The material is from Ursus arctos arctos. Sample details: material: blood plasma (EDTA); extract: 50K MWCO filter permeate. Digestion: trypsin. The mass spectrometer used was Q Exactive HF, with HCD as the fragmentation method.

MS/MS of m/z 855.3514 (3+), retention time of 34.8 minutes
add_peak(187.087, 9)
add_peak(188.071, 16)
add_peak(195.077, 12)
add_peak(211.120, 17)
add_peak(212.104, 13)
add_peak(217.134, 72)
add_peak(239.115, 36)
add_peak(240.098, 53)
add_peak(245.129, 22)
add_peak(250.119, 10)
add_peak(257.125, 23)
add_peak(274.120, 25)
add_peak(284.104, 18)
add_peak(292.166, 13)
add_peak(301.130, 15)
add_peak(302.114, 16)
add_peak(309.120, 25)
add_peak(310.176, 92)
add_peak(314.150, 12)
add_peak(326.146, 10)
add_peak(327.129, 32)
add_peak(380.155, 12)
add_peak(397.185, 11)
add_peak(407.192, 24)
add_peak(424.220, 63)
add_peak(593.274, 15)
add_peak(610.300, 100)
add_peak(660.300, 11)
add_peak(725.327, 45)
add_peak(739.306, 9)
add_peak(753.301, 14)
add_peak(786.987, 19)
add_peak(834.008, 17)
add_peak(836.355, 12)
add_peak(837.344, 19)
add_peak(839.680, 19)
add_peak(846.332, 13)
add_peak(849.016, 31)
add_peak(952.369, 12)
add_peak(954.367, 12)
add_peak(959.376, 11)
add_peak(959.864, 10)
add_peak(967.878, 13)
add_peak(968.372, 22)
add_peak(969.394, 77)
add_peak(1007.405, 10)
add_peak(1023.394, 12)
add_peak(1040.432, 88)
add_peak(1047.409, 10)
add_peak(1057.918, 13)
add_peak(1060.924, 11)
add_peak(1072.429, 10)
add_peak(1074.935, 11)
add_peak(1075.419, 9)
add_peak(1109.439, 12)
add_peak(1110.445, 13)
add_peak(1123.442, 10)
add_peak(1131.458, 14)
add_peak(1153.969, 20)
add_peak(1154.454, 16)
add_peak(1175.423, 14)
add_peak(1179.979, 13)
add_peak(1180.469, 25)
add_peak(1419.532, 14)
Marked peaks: int PF-CO at 217.134 | b(2)-H2O at 239.115 | b(2)-NH3 at 240.098 | int PF at 245.129 | b(2) at 257.125 | int DW-CO at 274.120 | y(2)-H2O at 292.166 | int WN at 301.130 | int DW at 302.114 | y(2) at 310.176 | b(3)-H2O at 326.146 | b(3)-NH3 at 327.129 | b(4)-H2O at 397.185 | y(3)-NH3 at 407.192 | y(3) at 424.220 | y(4)-NH3 at 593.274 | y(4) at 610.300 | y(5) at 725.327 | y(6)-H2O at 836.355 | y(6)-NH3 at 837.344 | y(7)-NH3 at 952.369 | y(7) at 969.394 | y(8) at 1040.432
What it could be: {"QQSACKETDWPFCADEDWNYK": 0.90}
PTMs: none
Molecular formula: C112H154N28O38S2
Error: -3.8 ppm
Intensity explained: 60%
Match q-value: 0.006
Neutral mass: 2563.032 Da
Order not fixed by the main ion series: S3-C13, D15-E16, Y20-K21